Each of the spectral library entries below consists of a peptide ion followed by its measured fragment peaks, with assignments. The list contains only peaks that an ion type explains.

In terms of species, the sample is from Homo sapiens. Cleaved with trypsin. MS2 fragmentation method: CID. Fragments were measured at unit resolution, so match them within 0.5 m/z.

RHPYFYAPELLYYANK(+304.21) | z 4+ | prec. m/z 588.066
400.51	11	y(4)++
451.42	30	y(1)+
452.39	5	y(1)+ 13C
463.57	15	b(11)+++
468.54	17	b(7)++
517.97	52	b(12)+++
548.45	9	y(2)-NH3+
565.47	38	y(2)+
566.43	12	y(2)+ 13C
619.47	11	y(3)-NH3+
636.48	17	y(3)+
694.69	60	b(11)++
699.13	9	y(9)-H2O++
708.11	10	y(9)++
776.19	100	b(12)++
782.53	4	y(4)-NH3+
799.46	7	y(4)+
857.72	31	b(13)++
893.23	10	b(14)++
Est. probability: 99%